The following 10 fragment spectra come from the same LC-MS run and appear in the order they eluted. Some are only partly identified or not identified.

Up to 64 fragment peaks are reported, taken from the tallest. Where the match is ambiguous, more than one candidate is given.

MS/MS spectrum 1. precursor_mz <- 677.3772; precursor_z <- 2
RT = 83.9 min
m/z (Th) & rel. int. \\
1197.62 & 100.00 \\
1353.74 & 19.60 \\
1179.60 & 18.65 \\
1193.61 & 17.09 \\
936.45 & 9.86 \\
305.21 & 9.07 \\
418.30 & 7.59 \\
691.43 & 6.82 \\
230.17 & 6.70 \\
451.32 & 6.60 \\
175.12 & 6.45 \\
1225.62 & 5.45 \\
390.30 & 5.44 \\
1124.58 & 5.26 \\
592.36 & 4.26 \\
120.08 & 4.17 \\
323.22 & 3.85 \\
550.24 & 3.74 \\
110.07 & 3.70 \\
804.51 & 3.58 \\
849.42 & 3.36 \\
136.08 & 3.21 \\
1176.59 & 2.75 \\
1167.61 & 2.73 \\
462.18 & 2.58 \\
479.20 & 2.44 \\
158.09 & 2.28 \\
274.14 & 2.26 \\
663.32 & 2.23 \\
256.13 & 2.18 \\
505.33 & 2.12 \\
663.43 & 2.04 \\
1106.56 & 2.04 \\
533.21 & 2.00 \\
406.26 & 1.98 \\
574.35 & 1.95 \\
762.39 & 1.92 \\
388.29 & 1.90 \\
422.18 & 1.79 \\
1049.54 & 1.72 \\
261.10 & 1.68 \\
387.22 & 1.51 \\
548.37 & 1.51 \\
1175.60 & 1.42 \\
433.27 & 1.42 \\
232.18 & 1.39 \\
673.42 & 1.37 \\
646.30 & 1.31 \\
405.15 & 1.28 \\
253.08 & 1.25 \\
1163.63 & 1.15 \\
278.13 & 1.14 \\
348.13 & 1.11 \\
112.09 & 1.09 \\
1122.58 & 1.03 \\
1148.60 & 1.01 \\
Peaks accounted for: 112.09 is R-NH3 immonium, 158.09 is y1-NH3, 175.12 is y1, 256.13 is int(SSV-H2O), 261.10 is y2-NH3, 274.14 is int(SSV), 278.13 is y2, 305.21 is whole tag, 348.13 is y3-NH3, 387.22 is int(SSVL), 390.30 is a1, 405.15 is y4-NH3, 418.30 is b1, 422.18 is y4, 462.18 is y5-NH3, 479.20 is y5, 505.33 is b2, 533.21 is y6-NH3, 550.24 is y6, 574.35 is b3-H2O, 592.36 is b3, 646.30 is y7-NH3, 663.32 is y7, 663.43 is a4, 673.42 is b4-H2O, 691.43 is b4, 762.39 is y8, 804.51 is b5, 849.42 is y9, 936.45 is y10, 1353.74 is precursor
Assignment: (+304.21)-ISSVLAGGSCR
Confidence: firm, 99%

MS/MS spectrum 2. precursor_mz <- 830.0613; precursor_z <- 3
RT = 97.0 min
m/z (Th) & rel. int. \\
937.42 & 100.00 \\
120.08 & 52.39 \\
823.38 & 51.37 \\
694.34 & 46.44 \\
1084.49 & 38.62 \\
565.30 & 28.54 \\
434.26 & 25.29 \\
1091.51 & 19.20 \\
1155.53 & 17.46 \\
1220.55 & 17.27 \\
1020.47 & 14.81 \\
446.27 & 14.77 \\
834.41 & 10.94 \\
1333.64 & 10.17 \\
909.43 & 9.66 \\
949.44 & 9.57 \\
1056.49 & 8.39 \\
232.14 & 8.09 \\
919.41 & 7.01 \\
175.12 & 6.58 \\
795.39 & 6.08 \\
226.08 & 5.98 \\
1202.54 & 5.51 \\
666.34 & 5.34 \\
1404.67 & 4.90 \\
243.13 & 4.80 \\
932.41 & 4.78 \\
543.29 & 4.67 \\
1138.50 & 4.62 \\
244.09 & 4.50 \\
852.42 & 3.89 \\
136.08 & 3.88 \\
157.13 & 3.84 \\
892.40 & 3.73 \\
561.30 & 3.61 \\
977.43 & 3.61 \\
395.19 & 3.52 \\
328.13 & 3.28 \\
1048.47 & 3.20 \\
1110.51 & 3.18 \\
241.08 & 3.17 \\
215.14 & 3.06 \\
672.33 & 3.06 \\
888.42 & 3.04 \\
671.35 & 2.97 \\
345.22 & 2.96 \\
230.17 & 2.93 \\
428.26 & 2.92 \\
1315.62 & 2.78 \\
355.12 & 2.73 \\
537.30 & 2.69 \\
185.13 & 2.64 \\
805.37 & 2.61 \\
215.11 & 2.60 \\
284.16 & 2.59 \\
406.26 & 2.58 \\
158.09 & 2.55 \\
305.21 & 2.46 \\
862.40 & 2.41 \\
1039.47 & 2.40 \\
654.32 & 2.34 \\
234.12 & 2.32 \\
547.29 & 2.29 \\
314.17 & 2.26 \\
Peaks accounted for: 120.08 is F immonium, 136.08 is Y immonium, 157.13 is int(AL-CO), 158.09 is y1-NH3, 175.12 is y1, 185.13 is int(AL), 215.11 is y2-NH3, 215.14 is int(TI), 226.08 is int(EN-H2O), 232.14 is y2, 243.13 is int(LE), 244.09 is int(EN), 305.21 is whole tag, 314.17 is int(ALE), 345.22 is y3, 406.26 is a1, 428.26 is y4-H2O, 434.26 is b1, 446.27 is y4, 537.30 is a2, 543.29 is y5-H2O, 547.29 is b2-H2O, 561.30 is y5, 565.30 is b2, 666.34 is a3, 671.35 is y6-H2O, 672.33 is y6-NH3, 694.34 is b3, 795.39 is a4, 805.37 is b4-H2O, 823.38 is b4, 834.41 is y7-H2O, 852.42 is y7, 909.43 is a5, 919.41 is b5-H2O, 932.41 is y8-NH3, 937.42 is b5, 949.44 is y8, 1020.47 is y9, 1056.49 is a6, 1084.49 is b6, 1091.51 is y10, 1138.50 is b7-NH3, 1155.53 is b7, 1202.54 is y11-H2O, 1220.55 is y11, 1315.62 is y12-H2O, 1333.64 is y12, 1404.67 is y13
Assignment: (+304.21)-EMEENFALEAAN(-17.03)YQDTIGR
Confidence: fair, 75%
Close rivals: something unlisted - speculative, 25%

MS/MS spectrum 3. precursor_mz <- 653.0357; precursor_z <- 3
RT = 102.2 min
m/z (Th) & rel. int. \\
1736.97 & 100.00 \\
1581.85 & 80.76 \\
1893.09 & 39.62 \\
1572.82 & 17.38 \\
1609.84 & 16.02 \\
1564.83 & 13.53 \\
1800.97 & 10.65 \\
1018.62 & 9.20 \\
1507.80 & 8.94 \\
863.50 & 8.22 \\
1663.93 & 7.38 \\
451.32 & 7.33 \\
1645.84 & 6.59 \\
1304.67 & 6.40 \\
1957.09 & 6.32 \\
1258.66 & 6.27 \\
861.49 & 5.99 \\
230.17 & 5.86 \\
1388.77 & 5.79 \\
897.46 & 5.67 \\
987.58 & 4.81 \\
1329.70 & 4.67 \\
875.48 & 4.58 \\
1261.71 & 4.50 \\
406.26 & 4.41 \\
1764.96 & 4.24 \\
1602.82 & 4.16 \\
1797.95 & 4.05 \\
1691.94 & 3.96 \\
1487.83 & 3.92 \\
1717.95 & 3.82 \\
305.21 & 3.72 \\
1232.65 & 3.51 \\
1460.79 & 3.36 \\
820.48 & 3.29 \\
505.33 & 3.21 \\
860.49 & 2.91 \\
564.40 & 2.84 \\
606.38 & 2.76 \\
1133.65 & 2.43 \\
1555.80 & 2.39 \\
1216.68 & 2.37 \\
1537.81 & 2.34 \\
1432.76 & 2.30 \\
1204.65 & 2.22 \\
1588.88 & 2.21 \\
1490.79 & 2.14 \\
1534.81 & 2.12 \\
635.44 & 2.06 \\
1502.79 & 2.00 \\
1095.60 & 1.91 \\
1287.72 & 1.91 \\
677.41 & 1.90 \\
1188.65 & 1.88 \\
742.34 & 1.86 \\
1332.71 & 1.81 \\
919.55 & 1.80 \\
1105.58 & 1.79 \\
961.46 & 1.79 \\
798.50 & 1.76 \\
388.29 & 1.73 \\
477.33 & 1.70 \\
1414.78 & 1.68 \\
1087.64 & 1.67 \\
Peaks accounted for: 305.21 is whole tag, 406.26 is b1, 451.32 is y1, 477.33 is a2, 505.33 is b2, 564.40 is y2, 606.38 is b3, 635.44 is y3, 677.41 is b4, 798.50 is y4, 897.46 is b6-CH4SO, 961.46 is b6, 1095.60 is b8-CH4SO, 1133.65 is y7, 1216.68 is y8-CH4SO, 1258.66 is b9-CH4SO, 1287.72 is y9-CH4SO, 1329.70 is b10-CH4SO, 1388.77 is y10-CH4SO, 1487.83 is y11-CH4SO, 1534.81 is y11-NH3, 1957.09 is precursor
Assignment: (+304.21)-TVTAM(+15.99)DVVYALK(+304.21) and a sodium ion in place of a proton (+21.982 Da), position not fixed by the fragments
Confidence: tentative, 40%
Close rivals: something unlisted - tentative, 60%

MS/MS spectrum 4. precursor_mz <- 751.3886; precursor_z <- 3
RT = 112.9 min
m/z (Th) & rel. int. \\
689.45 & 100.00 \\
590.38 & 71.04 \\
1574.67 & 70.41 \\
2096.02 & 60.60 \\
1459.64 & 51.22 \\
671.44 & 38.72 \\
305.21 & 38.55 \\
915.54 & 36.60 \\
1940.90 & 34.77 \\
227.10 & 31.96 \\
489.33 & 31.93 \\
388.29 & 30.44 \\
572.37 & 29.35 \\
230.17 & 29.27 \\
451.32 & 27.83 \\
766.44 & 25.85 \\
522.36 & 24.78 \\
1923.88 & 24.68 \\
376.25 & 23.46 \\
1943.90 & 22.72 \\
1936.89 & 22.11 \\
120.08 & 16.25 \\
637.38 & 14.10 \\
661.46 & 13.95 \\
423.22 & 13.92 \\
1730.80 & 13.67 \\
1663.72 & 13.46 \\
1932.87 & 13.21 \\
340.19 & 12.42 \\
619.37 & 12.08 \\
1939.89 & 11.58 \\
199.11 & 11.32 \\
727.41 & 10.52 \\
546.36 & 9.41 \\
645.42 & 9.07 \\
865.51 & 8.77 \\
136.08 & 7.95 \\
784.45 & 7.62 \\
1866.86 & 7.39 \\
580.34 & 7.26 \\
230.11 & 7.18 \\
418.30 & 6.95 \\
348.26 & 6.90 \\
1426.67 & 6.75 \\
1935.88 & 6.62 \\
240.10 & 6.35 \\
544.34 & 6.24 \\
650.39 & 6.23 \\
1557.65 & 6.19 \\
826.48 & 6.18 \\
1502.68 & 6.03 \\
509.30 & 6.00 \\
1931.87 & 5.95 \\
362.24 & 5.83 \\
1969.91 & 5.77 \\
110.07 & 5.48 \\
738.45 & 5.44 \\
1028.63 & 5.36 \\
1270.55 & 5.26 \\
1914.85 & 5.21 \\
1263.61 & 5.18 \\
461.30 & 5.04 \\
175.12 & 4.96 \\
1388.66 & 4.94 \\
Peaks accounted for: 120.08 is F immonium, 136.08 is Y immonium, 305.21 is whole tag, 362.24 is b1, 451.32 is y1, 509.30 is b2, 522.36 is y2, 580.34 is b3, 619.37 is y3-H2O, 637.38 is y3, 727.41 is b4, 826.48 is b5, 1263.61 is y8, 1426.67 is y9, 1730.80 is b12
Assignment: (+304.21)-GFAFVYFENVDDAK(+304.21) with a sodium ion in place of a proton (+21.982 Da) (unlocalised)
Confidence: tentative, 40%
Close rivals: something unlisted - tentative, 60%

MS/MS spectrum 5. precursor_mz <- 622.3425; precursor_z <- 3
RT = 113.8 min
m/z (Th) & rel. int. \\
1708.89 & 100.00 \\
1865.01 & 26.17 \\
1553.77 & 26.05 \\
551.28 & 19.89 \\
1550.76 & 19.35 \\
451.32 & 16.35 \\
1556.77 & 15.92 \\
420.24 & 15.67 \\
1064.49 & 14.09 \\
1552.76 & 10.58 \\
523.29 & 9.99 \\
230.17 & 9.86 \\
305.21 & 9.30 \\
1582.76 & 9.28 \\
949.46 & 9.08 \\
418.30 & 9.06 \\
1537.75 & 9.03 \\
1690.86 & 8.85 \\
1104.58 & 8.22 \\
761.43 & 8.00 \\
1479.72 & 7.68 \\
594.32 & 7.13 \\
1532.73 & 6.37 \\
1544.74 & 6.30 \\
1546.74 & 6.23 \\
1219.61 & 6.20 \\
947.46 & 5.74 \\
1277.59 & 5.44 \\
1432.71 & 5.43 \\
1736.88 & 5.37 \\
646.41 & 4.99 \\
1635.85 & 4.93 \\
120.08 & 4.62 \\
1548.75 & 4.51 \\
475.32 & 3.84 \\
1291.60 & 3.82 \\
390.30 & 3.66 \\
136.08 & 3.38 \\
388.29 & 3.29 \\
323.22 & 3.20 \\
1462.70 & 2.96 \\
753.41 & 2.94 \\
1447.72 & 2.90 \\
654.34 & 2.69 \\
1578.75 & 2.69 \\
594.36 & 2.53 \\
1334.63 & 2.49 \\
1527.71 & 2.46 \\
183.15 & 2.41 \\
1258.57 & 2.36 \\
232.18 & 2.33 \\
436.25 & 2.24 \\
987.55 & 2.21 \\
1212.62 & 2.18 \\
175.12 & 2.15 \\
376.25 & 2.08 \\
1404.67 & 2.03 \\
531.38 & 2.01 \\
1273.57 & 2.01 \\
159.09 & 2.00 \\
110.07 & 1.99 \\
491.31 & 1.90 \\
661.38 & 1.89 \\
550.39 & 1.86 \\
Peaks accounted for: none
Assignment: no reliable match

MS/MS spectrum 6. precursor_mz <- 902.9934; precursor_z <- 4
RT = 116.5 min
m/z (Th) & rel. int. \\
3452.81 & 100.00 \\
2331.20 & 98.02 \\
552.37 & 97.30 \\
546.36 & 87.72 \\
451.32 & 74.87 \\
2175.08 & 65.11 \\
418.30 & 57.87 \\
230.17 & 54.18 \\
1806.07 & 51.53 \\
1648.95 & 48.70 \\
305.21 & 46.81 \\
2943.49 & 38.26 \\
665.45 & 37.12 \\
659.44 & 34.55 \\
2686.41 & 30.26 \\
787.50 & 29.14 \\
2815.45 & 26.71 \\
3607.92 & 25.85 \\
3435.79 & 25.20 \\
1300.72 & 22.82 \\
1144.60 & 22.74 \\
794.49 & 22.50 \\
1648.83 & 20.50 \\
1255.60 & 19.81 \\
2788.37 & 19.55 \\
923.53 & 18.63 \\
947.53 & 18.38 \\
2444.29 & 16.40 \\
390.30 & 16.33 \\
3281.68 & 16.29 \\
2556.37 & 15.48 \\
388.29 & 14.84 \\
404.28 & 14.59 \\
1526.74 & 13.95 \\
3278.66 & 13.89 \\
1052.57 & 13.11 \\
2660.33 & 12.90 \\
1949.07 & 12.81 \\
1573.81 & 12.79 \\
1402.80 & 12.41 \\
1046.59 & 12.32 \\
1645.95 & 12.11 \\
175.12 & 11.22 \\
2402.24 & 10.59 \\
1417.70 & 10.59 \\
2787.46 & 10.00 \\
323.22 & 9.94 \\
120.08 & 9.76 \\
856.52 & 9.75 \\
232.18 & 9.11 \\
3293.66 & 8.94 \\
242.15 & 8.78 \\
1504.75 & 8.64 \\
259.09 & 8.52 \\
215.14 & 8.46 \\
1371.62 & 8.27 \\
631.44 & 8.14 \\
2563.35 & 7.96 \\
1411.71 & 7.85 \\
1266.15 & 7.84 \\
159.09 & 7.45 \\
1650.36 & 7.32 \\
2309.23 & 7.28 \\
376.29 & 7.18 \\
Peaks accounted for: 215.14 is int(IT), 242.15 is int(QI), 259.09 is int(EE), 305.21 is whole tag, 390.30 is a1, 418.30 is b1, 451.32 is y1, 546.36 is b2, 552.37 is y2, 631.44 is a3, 659.44 is b3, 665.45 is y3, 787.50 is b4, 794.49 is y4, 923.53 is y5, 947.53 is b5, 1046.59 is b6, 1052.57 is y6, 1504.75 is b10, 1573.81 is y11, 2331.20 is b15, 2444.29 is b16, 2563.35 is y17, 2686.41 is b18, 2787.46 is a19, 2815.45 is b19
Assignment: (+304.21)-LQIQC(+57.02)VVEDDK(+304.21)VGTDLLEEEITK(+304.21) + a sodium ion in place of a proton (+21.982 Da) (site open)
Confidence: good, 90%

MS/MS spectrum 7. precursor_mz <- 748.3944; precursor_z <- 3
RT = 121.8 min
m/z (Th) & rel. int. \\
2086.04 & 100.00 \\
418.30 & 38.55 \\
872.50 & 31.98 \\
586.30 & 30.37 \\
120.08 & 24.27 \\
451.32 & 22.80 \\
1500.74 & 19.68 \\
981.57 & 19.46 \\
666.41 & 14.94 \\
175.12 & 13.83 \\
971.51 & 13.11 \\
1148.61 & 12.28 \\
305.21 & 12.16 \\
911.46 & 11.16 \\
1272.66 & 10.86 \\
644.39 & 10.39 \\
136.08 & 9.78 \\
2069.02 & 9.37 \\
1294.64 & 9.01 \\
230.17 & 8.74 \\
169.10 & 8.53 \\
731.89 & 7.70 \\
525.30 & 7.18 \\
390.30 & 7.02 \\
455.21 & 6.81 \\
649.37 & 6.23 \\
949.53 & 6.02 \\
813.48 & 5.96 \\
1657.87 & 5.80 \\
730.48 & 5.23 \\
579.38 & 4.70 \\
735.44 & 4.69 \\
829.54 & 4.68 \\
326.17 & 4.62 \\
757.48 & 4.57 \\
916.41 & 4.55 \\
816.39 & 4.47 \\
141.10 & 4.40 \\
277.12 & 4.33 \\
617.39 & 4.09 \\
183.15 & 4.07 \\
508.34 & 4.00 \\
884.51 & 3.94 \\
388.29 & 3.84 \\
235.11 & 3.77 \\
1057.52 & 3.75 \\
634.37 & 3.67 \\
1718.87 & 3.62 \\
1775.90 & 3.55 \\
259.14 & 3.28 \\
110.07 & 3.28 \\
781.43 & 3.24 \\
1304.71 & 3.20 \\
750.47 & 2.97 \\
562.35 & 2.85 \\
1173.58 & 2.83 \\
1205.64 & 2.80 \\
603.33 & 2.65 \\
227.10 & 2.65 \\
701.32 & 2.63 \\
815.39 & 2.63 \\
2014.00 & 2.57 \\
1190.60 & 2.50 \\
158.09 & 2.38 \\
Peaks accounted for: 120.08 is F immonium, 136.08 is Y immonium, 158.09 is y1-NH3, 175.12 is y1, 259.14 is y2-NH3, 305.21 is whole tag, 326.17 is int(PLD), 525.30 is b2, 586.30 is y4, 701.32 is y5, 735.44 is b4, 911.46 is y7, 971.51 is b6, 1173.58 is y9, 1272.66 is y10, 1657.87 is b12, 1718.87 is y14, 1775.90 is y15
Assignment: (+304.21)-YGPIVDVYVPLDFYTR, carrying a sodium ion in place of a proton (+21.982 Da) at an undetermined site
Confidence: good, 90%

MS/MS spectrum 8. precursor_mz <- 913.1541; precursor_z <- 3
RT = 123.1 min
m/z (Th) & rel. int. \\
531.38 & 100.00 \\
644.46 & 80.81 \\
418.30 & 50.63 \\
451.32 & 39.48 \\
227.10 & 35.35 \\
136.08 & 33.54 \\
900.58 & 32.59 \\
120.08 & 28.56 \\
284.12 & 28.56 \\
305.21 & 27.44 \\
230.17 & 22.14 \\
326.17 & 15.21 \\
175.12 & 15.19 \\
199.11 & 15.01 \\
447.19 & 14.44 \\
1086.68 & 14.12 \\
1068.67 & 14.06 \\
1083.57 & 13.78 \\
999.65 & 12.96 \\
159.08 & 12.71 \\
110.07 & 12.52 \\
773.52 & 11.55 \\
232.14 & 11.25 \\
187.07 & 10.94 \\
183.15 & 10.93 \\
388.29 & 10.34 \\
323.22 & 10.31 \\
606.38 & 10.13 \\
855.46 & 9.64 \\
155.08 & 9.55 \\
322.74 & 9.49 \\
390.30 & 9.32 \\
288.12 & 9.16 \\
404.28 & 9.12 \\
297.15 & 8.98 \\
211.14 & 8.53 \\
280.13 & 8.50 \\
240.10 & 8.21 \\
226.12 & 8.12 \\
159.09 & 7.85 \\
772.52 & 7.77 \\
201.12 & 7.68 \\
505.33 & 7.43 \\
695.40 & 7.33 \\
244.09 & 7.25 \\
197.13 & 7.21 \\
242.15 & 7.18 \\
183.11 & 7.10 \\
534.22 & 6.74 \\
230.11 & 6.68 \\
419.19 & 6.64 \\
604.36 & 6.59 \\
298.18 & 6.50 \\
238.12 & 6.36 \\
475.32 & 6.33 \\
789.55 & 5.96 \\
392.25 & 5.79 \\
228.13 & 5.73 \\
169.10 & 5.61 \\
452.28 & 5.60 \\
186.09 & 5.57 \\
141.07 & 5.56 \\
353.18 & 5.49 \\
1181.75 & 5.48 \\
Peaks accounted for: 136.08 is Y immonium, 187.07 is y2-H2O, 244.09 is y3-H2O, 284.12 is int(PGE), 288.12 is int(TGE), 298.18 is int(SLP), 305.21 is whole tag, 326.17 is int(PEV), 390.30 is a1, 418.30 is b1, 419.19 is int(MSVT), 447.19 is int(PGEY), 531.38 is b2, 534.22 is int(PGEYS), 644.46 is b3, 772.52 is b4, 900.58 is b5, 999.65 is b6, 1068.67 is b7-H2O, 1086.68 is b7, 1181.75 is b8-H2O
Assignment: (+304.21)-LLLQQVSLPEVPGEYSMSVTGEG
Confidence: fair, 80%
Close rivals: something unlisted - speculative, 20%

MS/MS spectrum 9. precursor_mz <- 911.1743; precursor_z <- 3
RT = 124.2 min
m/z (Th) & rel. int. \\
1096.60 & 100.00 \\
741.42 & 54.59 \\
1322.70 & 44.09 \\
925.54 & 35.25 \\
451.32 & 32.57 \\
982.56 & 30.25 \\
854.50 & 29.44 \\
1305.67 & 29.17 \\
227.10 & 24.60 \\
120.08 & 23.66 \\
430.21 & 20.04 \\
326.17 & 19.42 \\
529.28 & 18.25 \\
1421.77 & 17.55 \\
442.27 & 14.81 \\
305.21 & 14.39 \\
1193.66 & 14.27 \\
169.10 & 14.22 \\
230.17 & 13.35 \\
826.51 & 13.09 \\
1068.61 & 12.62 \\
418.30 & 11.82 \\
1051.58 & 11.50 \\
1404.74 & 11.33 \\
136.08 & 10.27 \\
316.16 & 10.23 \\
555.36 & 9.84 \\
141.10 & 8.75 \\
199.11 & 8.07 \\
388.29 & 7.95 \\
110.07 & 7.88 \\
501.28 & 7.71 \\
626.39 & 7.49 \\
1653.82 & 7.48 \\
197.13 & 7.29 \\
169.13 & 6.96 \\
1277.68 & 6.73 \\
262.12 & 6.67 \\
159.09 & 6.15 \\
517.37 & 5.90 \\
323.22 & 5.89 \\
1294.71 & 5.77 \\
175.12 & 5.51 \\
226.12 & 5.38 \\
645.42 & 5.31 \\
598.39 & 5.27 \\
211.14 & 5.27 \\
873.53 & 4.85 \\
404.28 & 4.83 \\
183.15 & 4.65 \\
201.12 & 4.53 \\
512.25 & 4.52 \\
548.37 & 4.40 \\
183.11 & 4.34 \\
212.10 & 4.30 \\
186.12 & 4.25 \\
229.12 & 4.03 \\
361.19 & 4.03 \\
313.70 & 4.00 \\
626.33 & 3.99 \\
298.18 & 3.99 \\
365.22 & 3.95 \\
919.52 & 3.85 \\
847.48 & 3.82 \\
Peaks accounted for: 110.07 is H immonium, 120.08 is F immonium, 141.10 is int(PA-CO), 169.10 is int(PA), 169.13 is int(PV-CO), 183.15 is int(LP-CO), 197.13 is int(PV), 199.11 is int(PE-CO), 201.12 is int(DL-CO), 211.14 is int(LP), 212.10 is int(NP), 227.10 is int(PE), 229.12 is int(DL), 262.12 is int(FN), 305.21 is whole tag, 313.70 is b3++, 316.16 is int(PAF), 326.17 is int(PEV), 361.19 is int(FNV), 365.22 is int(PVPA), 430.21 is int(PAFN), 442.27 is b1, 529.28 is int(PAFNV), 555.36 is b2, 626.33 is int(PVPAFN), 626.39 is b3, 741.42 is b4, 826.51 is a5, 854.50 is b5, 925.54 is b6, 982.56 is b7, 1068.61 is a8, 1096.60 is b8, 1193.66 is b9, 1294.71 is a10, 1305.67 is b10-NH3, 1322.70 is b10, 1404.74 is b11-NH3, 1421.77 is b11
Assignment: (+304.21)-HIADLAGNPEVILPVPAFNVINGG
Confidence: good, 90%

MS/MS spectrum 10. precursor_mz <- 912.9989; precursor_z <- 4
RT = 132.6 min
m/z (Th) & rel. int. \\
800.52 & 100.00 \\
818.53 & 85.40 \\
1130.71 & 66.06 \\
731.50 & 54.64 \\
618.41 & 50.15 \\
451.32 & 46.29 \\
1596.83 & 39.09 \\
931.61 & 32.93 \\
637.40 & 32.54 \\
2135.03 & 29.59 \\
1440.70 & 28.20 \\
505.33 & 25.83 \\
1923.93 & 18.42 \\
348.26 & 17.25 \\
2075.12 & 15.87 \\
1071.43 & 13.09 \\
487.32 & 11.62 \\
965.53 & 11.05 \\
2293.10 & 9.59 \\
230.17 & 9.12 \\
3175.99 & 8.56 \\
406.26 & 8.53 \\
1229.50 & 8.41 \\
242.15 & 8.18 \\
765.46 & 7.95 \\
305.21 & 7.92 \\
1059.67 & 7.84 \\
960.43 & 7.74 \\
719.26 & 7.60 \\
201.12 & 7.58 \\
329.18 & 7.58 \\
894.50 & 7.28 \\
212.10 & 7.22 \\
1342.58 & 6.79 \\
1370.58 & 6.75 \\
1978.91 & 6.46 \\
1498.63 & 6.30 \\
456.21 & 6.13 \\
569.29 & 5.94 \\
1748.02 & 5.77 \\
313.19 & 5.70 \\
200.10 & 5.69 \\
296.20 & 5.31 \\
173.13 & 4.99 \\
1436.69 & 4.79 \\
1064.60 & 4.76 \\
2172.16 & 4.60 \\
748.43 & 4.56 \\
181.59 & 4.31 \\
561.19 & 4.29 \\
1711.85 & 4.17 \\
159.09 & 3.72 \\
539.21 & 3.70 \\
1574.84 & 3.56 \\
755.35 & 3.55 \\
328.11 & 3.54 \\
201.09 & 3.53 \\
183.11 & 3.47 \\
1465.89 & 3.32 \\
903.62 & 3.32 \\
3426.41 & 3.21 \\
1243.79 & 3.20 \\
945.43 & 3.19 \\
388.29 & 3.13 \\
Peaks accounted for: none
Assignment: unidentified

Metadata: The sample was obtained from Mus musculus. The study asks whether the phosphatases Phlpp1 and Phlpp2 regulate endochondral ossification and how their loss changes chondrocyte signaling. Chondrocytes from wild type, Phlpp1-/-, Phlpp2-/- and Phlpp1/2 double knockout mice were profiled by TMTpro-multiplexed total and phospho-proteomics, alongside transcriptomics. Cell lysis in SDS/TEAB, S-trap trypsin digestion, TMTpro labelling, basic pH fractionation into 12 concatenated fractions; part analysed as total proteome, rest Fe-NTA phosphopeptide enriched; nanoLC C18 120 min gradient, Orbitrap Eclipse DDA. Experimental condition: material: chondrocytes; extract: total protein (unenriched); fraction: 11. Digested with trypsin.